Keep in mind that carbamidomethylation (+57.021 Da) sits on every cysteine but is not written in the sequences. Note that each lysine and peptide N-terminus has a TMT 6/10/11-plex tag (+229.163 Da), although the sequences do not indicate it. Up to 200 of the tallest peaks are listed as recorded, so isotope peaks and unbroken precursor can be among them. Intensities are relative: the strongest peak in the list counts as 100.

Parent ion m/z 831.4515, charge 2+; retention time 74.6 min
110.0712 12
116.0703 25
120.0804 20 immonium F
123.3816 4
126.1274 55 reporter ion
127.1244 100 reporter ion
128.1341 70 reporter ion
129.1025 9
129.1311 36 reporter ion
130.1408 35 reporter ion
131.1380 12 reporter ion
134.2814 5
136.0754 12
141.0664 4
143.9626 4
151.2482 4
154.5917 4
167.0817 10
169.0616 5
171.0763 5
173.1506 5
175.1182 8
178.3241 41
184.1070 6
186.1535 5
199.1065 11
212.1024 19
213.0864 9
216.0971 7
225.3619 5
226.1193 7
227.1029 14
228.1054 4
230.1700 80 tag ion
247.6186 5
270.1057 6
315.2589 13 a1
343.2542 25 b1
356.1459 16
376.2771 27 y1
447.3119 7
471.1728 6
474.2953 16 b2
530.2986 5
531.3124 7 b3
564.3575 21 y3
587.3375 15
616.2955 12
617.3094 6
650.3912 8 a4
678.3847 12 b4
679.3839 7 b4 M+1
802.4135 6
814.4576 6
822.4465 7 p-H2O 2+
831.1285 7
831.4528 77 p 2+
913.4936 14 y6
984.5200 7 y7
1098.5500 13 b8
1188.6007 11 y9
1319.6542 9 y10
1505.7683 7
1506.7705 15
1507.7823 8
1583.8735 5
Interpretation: LMGFASFDSTK (confidence 99%)
Calculated mass: 1660.8900 Da | Precursor error: -0.9 ppm | Protein: U4/U6.U5 small nuclear ribonucleoprotein 27 kDa protein (SNRNP27, Q8WVK2) | Protein positions: 106-116 | Organism: Homo sapiens | Precursor neutral mass: 1660.888 Da | Order taken from the database: S6-D8, S9-T10

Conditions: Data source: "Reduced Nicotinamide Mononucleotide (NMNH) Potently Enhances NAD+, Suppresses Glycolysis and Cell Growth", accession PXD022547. Sample species: Homo sapiens. The sample: material: cultured cells. Digestion enzyme: trypsin. Instrument: Orbitrap Fusion Lumos, HCD.